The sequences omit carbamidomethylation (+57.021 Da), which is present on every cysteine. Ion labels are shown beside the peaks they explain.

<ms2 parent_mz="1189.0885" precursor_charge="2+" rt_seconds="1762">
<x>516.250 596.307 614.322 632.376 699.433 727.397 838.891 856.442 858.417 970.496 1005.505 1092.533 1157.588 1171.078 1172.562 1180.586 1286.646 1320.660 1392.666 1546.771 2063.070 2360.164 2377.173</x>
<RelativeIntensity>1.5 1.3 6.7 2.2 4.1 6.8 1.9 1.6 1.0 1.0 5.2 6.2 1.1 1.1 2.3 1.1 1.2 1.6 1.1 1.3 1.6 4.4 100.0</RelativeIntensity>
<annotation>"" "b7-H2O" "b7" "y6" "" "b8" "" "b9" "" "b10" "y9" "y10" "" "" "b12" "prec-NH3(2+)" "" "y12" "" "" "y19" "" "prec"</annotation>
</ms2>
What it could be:
1. AAGDTVVIENSDISPEM[Oxidation]SEVIGK: probable
PTMs: oxidation on M17; Formula: C99H165N25O40S; Theoretical neutral mass: 2376.1366 Da; Error: +10.9 ppm; Matched intensity: 88%; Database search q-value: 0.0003; Protein match: Isoform 2 of Kinectin (Ktn1, Q61595-2); Position in protein: 1173-1195; Precursor neutral mass: 2376.162 Da

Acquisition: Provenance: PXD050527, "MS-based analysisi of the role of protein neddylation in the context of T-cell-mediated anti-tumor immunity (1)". Sample source (organism): Mus musculus. Proteins resolved by SDS-PAGE (4-12% Bis-Tris), SYPRO Ruby stained; each lane reduced, alkylated and in-gel trypsin digested; peptides analysed by LC-MS/MS on a timsTOF Pro. Conditions of this sample: extract: SDS-PAGE lane, in-gel tryptic digest. Enzymatic digestion was performed using trypsin. Data were collected on timsTOF Pro.